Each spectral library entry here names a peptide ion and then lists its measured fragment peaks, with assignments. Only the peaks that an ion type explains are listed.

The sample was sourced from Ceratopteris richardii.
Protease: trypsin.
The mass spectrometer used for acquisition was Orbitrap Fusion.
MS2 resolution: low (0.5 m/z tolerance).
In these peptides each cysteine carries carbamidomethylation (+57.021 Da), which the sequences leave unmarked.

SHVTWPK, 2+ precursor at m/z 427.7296
-----
147.1:2% [y1]
197.1:3% [a2]
207.1:5% [b2-H2O]
225.1:56% [b2]
244.2:16% [y2]
306.2:3% [b3-H2O]
324.2:24% [b3]
384.4:32% [y6 2+]
407.2:5% [b4-H2O]
418.6:22% [precursor-H2O 2+]
531.3:38% [y4]
532.3:11% [y4 isotope]
583.3:3% [a5]
593.3:9% [b5-H2O]
594.2:3% [b5-H2O isotope]
611.3:9% [b5]
630.3:100% [y5]
631.3:32% [y5 isotope]
708.3:2% [b6]
-----
Confidence: high, 99%